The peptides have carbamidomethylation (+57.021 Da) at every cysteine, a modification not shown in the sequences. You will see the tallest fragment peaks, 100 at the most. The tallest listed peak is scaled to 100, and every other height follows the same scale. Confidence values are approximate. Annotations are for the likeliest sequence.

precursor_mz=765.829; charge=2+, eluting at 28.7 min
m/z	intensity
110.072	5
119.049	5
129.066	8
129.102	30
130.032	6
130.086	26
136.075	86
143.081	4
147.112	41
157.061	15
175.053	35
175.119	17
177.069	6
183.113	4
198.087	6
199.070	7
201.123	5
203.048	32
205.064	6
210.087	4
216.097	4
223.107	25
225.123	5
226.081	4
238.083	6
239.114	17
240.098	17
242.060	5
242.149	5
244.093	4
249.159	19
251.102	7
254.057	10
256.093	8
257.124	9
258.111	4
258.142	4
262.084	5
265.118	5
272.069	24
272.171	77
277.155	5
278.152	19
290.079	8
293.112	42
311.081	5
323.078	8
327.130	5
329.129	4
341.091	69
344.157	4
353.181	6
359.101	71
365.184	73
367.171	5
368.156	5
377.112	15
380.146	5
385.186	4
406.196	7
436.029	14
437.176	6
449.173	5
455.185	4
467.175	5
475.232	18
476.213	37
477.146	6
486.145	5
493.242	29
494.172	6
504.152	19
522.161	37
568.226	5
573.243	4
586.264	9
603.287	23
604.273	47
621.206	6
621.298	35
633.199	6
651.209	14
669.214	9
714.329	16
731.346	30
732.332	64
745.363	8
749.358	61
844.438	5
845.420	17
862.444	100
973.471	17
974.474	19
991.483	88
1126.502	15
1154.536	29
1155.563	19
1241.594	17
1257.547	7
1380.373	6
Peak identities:
| m/z | ion |
|---|---|
| 147.112 | y1 +K |
| 278.152 | y2 +M |
| 365.184 | y3 +S |
| 493.242 | y4 +Q |
| 621.298 | y5 +Q |
| 749.358 | y6 +Q |
| 862.444 | y7 +L |
| 991.483 | y8 +E |
| 1154.536 | y9 +Y |
| 203.048 | b1 +(+42.01)-C |
| 290.079 | b2 +S |
| 377.112 | b3 +S |
| 669.214 | b5 +YE |
| 129.102 | y1-H2O |
| 130.086 | y1-NH3 |
| 475.232 | y4-H2O |
| 476.213 | y4-NH3 |
| 603.287 | y5-H2O |
| 604.273 | y5-NH3 |
| 731.346 | y6-H2O |
| 732.332 | y6-NH3 |
| 844.438 | y7-H2O |
| 845.420 | y7-NH3 |
| 973.471 | y8-H2O |
| 272.069 | b2-H2O |
| 359.101 | b3-H2O |
| 522.161 | b4-H2O |
| 651.209 | b5-H2O |
| 175.053 | a1 |
| 262.084 | a2 |
| 198.087 | internal-QS-H2O |
| 216.097 | internal-QS |
| 223.107 | internal-SY-CO |
| 242.149 | internal-LQ |
| 251.102 | internal-SY |
| 257.124 | internal-QQ |
| 265.118 | internal-YE-CO |
| 293.112 | internal-YE |
| 344.157 | internal-QQS |
| 380.146 | internal-SYE |
| 406.196 | internal-YEL |
| 467.175 | internal-SSYE |
| 136.075 | immonium Y |
| 974.474 | y8-H2O M+1 |
Top hit: (+42.01)-CSSYELQQQSMK (confidence 99%)
PTMs: acetylation on the N-terminus; Backbone bonds with an ion: 11 of 11; Observed mass: 1529.643 Da; Residues the ladder does not order: none

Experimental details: Sample origin: Homo sapiens. MS2 fragmentation method: HCD.